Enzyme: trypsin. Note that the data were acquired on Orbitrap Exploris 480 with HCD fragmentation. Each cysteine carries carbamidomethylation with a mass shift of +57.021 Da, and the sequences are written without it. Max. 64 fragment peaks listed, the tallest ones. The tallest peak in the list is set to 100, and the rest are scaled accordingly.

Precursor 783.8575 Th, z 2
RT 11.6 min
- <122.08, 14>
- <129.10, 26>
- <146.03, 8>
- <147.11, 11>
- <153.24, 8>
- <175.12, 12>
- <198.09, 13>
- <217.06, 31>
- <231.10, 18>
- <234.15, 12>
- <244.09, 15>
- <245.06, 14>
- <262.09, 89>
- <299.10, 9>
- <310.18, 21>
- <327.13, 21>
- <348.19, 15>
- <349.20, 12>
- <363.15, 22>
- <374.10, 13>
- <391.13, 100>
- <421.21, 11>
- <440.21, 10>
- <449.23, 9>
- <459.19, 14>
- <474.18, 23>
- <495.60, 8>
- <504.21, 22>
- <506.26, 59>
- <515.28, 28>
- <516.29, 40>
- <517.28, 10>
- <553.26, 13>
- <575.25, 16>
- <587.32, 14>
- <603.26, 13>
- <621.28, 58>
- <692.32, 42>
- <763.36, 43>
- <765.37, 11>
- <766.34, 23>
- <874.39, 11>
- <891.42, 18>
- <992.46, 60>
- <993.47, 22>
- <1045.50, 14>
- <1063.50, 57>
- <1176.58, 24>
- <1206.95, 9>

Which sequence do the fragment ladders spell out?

Neutral precursor mass: 1565.700 Da, from m/z 783.8575 at charge 2+.

The y series is read from the C-terminus and starts from water plus a proton (19.018):
y1 147.11: +128.09 = K
y2 234.15: +87.04 = S
y3 348.19: +114.04 = N
y4 449.23: +101.04 = T
y5 506.26: +57.03 = G
y6 621.28: +115.02 = a gap consistent with D
y7 692.32: +71.04 = A
y8 763.36: +71.04 = A
y9 891.42: +128.06 = Q
y10 992.46: +101.04 = T
y11 1063.50: +71.04 = A
y12 1176.58: +113.08 = L/I
The gap from the last y ion to the whole peptide (MH+) is 390.13, which corresponds to residues left unassigned

The b ions, taken from the N-terminus, build up from a proton (1.007):
b2 262.09: +261.08 = possibly C(+57.02) + T, or M(+15.99) + N
b3 391.13: +129.04 = E
b4 504.21: +113.08 = L/I
b5 575.25: +71.04 = A

Together the steps give <gap 261.08>ELATQAA<gap 115.02>GTNSK, with each open stretch written as its mass. Each L may be isoleucine.

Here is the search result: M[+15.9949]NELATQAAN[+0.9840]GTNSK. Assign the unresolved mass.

261.08 = M[+15.9949]N (calculated 261.078)
115.02 = N[+0.9840] (calculated 115.027)
The peptide's calculated mass is 1565.699 Da.

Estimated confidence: 0.99
Annotation: b3+ at 391.13, b2+ at 262.09, y10+ at 992.46, y5+ at 506.26, y6+ at 621.28, y11+ at 1063.50, y8+ at 763.36, y7+ at 692.32, y1-H2O+ at 129.10, y12+ at 1176.58, b4+ at 504.21, b3-CH4SO+ at 327.13, y9+ at 891.42, b5+ at 575.25, y3+ at 348.19, internal NE at 244.09, y11-H2O+ at 1045.50, b2-NH3+ at 245.06, b3-NH3+ at 374.10, y6-H2O+ at 603.26, b2-CH4SO+ at 198.09, y2+ at 234.15, y1+ at 147.11, y9-NH3+ at 874.39, b4-CH4SO+ at 440.21, y4+ at 449.23